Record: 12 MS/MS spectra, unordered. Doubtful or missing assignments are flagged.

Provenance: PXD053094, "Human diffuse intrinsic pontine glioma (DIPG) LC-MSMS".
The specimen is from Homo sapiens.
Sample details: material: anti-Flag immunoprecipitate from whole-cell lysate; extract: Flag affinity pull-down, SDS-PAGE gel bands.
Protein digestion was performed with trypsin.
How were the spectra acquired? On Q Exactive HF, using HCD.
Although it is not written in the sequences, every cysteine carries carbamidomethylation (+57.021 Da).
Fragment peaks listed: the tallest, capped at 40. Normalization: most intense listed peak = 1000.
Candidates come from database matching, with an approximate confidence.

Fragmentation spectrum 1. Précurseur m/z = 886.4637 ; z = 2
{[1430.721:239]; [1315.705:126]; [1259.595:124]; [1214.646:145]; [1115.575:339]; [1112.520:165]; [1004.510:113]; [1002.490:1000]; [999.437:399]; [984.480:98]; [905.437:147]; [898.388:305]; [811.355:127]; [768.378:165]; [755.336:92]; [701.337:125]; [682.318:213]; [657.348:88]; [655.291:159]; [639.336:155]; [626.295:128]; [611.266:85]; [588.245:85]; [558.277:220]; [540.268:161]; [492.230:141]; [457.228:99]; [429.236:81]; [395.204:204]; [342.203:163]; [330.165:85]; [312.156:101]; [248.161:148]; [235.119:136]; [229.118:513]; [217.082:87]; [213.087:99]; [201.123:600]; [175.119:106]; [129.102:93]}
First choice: LDVETVM(ox)SIDHLKQK
ID confidence: strong
Could also be: none
Theoretical neutral mass: 1770.9186 Da; Protein: Protein TASOR (TASOR, Q9UK61); Species: Homo sapiens
Peak assignments:
129.10  y1-H2O
201.12  a2
229.12  b2
312.16  int VET-H2O
330.17  int VET
429.24  a4
457.23  b4
540.27  b5-H2O
558.28  b5
639.34  b6-H2O
657.35  b6
1004.51  b9
1115.58  y9
1214.65  y10
1315.71  y11

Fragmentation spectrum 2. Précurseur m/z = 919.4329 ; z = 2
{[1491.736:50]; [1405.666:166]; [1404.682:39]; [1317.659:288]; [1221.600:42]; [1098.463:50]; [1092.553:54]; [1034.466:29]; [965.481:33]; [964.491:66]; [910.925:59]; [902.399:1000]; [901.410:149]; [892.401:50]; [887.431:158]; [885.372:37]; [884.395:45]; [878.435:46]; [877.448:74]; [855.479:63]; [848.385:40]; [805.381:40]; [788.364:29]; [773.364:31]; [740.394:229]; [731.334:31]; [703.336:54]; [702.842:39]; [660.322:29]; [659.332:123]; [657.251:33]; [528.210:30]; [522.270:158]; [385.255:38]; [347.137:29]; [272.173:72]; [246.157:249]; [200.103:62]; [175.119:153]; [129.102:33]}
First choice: AAGM(ox)SSPGAQSHPEELPR
ID confidence: very strong
Could also be: none
Theoretical neutral mass: 1836.8425 Da; Protein: Unconventional myosin-IXb (MYO9B, Q13459); Species: Homo sapiens
Peak assignments:
175.12  y1
200.10  b3
272.17  y2
347.14  b4
385.26  y3
659.33  y12 2+
702.84  y13 2+
740.39  y6
848.39  y16 2+
877.45  y7
887.43  precursor-CH4SO 2+
910.93  precursor-NH3 2+
964.49  y8
1034.47  b12-CH4SO
1092.55  y9
1098.46  b12
1317.66  y12
1404.68  y13
1491.74  y14

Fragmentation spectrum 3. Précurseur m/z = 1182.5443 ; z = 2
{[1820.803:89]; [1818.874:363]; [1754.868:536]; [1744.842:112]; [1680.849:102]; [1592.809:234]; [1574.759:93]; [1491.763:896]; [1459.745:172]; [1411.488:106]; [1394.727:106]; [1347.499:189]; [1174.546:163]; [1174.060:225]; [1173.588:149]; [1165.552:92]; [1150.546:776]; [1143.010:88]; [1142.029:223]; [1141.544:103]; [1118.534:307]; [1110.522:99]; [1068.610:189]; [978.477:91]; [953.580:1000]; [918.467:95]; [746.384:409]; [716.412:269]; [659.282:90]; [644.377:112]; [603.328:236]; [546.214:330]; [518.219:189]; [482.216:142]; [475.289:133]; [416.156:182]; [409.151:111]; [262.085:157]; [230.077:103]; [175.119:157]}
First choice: NM(ox)FHPM(ox)DFEDDPLVLNEIR
ID confidence: very strong
Could also be: none
Theoretical neutral mass: 2363.0562 Da; Protein: 17S U2 SnRNP complex component HTATSF1 (HTATSF1, O43719); Species: Homo sapiens
Peak assignments:
175.12  y1
262.09  b2
409.15  b3
482.22  b4-CH4SO
518.22  a4
546.21  b4
644.38  y5
953.58  y8
978.48  y16 2+
1068.61  y9
1150.55  precursor-CH4SO 2+
1347.50  b11-CH4SO
1411.49  b11
1459.75  y12
1574.76  y13
1754.87  y15-CH4SO
1818.87  y15

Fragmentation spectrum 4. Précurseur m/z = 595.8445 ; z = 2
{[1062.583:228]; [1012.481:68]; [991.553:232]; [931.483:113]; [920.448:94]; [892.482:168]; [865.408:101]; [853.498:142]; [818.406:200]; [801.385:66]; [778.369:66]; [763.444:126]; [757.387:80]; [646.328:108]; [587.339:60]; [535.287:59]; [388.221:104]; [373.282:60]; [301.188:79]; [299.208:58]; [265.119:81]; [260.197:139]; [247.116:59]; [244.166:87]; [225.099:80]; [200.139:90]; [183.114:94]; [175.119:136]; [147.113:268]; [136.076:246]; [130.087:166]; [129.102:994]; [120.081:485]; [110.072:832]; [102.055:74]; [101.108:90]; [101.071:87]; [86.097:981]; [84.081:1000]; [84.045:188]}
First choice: KPM(ox)TTKDLLK
ID confidence: strong
Could also be: none
Theoretical neutral mass: 1189.6740 Da; Protein: General transcription factor IIF subunit 1 (GTF2F1, P35269); Species: Homo sapiens
Peak assignments:
84.08  imm. K-NH3
86.10  imm. L/I
101.11  a1
129.10  y1-H2O
130.09  y1-NH3
147.11  y1
260.20  y2
373.28  y3
587.34  precursor-NH3 2+
801.39  b7-NH3
818.41  b7
931.48  b8
1062.58  y9

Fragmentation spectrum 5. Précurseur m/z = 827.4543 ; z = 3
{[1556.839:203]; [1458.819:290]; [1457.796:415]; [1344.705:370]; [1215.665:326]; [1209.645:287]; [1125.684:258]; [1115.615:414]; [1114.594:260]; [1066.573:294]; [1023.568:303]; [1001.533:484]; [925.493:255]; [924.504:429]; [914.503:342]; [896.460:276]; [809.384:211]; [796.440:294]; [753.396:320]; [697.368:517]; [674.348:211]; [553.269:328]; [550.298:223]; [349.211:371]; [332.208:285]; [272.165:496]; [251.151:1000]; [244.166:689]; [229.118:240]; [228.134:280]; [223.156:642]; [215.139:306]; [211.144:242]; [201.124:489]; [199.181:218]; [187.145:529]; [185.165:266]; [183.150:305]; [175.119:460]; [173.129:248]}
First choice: HLVAEFVQVLETLSHDTLVTTK
ID confidence: very strong
Could also be: none
Theoretical neutral mass: 2479.3322 Da; Protein: CCAAT/enhancer-binding protein zeta (CEBPZ, Q03701); Species: Homo sapiens
Peak assignments:
173.13  int LS-CO
187.15  int TL-CO
201.12  int LS
215.14  int TL
223.16  a2
228.13  int VQ
251.15  b2
332.21  b3-H2O
349.21  y3
550.30  b5
697.37  b6
796.44  b7
914.50  y8
924.50  b8
1001.53  y9
1023.57  b9
1066.57  b19 2+
1114.59  y10
1115.62  y20 2+
1215.67  y11
1344.71  y12
1457.80  y13
1556.84  y14

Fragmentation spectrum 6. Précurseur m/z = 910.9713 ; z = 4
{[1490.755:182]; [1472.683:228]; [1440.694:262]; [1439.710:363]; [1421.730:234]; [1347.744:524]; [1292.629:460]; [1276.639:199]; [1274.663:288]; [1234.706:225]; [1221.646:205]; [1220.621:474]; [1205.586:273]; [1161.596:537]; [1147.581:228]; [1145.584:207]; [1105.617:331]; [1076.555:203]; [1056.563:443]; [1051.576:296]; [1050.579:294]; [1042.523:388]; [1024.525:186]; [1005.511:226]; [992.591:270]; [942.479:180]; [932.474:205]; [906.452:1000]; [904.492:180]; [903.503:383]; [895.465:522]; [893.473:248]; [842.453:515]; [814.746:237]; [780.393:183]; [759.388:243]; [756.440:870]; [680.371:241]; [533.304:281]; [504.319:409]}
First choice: KNLTFFINDEQQGPIAFDNVEGLFFPAVSLNR
ID confidence: weak
Could also be: none
Peak assignments:
756.44  y7
759.39  b13-H2O 2+
903.50  y8
906.45  precursor-H2O 4+
1050.58  y9
1051.58  y9 isotope
1076.56  b9-NH3
1205.59  b10-NH3
1274.66  y23 2+

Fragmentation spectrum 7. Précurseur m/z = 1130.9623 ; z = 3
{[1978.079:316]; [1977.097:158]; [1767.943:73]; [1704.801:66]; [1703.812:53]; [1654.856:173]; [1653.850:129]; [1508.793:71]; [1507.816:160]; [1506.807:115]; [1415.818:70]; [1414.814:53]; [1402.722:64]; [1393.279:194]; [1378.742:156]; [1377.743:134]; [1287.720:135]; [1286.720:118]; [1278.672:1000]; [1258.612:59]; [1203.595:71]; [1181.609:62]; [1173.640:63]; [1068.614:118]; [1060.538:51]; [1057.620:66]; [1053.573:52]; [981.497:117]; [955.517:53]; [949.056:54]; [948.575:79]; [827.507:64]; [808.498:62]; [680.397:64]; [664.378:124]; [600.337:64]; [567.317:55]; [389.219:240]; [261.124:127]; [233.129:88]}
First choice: FAPYKPQDILLKPLLFEVPSITTDSVFVGR
ID confidence: strong
Could also be: none
Theoretical neutral mass: 3389.8639 Da; Protein: Protein TANC1 (TANC1, Q9C0D5); Species: Homo sapiens
Peak assignments:
233.13  int PY-CO
261.12  int PY
389.22  int PYK
567.32  int PQDIL
600.34  int PLLFE
664.38  y6
680.40  int PQDILL
981.50  y9
1060.54  b9
1173.64  b10
1181.61  y11
1278.67  y12
1286.72  b11
1287.72  b11 isotope
1377.74  y13
1378.74  y13 isotope
1414.81  b12
1415.82  b12 isotope
1506.81  y14
1507.82  y14 isotope
1653.85  y15
1654.86  y15 isotope
1977.10  y18

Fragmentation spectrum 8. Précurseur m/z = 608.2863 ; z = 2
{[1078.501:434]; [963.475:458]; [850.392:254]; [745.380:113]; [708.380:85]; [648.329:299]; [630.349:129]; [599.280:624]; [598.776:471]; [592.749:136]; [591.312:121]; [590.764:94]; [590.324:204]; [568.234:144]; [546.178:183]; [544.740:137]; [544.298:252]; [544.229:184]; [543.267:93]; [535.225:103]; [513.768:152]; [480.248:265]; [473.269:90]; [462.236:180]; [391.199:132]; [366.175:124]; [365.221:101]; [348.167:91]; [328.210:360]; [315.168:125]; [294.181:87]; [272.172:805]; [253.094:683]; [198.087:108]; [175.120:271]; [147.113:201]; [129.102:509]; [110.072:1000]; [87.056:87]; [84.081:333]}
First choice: HDISDERESK
ID confidence: very strong
Could also be: none
Theoretical neutral mass: 1214.5527 Da; Protein: RNA-binding protein 5 (RBM5, P52756); Species: Homo sapiens
Peak assignments:
84.08  imm. K-NH3
110.07  imm. H
129.10  y1-H2O
147.11  y1
253.09  b2
348.17  b3-H2O
366.18  b3
535.23  b9 2+
568.23  b5
599.28  precursor-H2O 2+
648.33  y5
850.39  y7
963.48  y8
1078.50  y9

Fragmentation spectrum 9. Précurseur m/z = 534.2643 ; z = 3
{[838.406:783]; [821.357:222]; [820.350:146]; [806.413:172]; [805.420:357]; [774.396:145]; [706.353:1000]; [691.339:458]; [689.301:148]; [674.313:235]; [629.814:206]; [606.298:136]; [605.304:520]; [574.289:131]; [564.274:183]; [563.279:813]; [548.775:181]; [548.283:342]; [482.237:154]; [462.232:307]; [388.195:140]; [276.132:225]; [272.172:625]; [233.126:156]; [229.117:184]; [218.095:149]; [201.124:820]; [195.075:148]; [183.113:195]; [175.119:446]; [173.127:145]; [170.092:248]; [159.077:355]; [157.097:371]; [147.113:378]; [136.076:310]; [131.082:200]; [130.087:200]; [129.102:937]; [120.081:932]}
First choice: SASPYPSHSLSSPQR
ID confidence: strong
Could also be: none
Theoretical neutral mass: 1599.7641 Da; Protein: Zinc finger CCCH domain-containing protein 13 (ZC3H13, Q5T200); Species: Homo sapiens
Peak assignments:
131.08  a2
136.08  imm. Y
159.08  b2
175.12  y1
548.28  y10 2+
574.29  y5
629.81  y11 2+
774.40  y7

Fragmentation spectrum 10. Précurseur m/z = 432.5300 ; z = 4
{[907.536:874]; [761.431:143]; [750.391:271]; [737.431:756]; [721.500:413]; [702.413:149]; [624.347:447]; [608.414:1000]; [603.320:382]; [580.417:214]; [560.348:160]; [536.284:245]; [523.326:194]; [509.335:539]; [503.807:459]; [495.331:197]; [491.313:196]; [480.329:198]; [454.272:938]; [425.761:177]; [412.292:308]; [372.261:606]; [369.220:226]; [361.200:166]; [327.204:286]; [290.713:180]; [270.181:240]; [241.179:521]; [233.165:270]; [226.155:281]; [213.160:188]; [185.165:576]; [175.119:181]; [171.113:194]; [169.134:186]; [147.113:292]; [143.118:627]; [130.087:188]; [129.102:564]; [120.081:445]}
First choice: LKGIPVLVGLLDHPKK
ID confidence: very strong
Could also be: none
Theoretical neutral mass: 1726.0869 Da; Protein: Catenin delta-1 (CTNND1, O60716); Species: Homo sapiens
Peak assignments:
129.10  y1-H2O
130.09  y1-NH3
143.12  int GI-CO
147.11  y1
171.11  int GI
185.17  int VL-CO
213.16  int VL
226.16  int PK
270.18  int LVG
369.22  y6 2+
372.26  y3
412.29  b4
425.76  y7 2+
454.27  y8 2+
491.31  y4-H2O
503.81  y9 2+
560.35  y10 2+
580.42  a6
608.41  b6
624.35  y5
721.50  b7
737.43  y6
907.54  y8

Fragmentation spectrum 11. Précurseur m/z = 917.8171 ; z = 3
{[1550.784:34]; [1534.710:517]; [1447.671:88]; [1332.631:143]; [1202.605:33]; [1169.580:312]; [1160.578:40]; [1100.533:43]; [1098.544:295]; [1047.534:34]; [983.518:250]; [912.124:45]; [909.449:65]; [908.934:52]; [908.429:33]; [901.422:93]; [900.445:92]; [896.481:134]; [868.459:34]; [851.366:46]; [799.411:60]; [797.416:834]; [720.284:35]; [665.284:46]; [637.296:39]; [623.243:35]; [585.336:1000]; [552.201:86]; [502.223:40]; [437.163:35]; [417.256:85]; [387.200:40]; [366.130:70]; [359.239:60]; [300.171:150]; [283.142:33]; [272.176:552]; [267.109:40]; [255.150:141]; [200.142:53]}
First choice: EHLSHGNLTVLYGGLLEHLASPEHK
ID confidence: weak
Could also be: none
Peak assignments:
267.11  b2
912.12  precursor-NH3 3+
1047.53  y9
1550.78  y14

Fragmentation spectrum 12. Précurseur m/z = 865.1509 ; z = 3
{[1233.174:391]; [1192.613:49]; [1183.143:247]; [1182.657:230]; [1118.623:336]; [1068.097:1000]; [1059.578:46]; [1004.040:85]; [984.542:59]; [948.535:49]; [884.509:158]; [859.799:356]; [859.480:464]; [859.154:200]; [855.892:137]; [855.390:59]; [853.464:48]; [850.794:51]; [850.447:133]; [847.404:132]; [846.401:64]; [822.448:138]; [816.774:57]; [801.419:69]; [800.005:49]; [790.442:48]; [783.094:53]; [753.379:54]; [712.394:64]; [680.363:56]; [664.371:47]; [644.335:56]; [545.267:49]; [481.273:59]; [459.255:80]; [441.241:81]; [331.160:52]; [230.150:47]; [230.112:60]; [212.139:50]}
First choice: KTQTPAAQPVPRPVSQARPPPNQK
ID confidence: strong
Could also be: none
Theoretical neutral mass: 2592.4249 Da; Protein: Parafibromin (CDC73, Q6P1J9); Species: Homo sapiens
Peak assignments:
212.14  b2-H2O
230.11  int TQ
230.15  b2
331.16  int TQT
441.24  b4-H2O
459.26  b4
680.36  y6
822.45  y23 3+
859.15  precursor-H2O 3+
859.48  precursor-NH3 3+
884.51  y16 2+
948.54  y17 2+
1059.58  y20-NH3 2+
1068.10  y20 2+
1118.62  y21 2+
1182.66  y22 2+
1233.17  y23 2+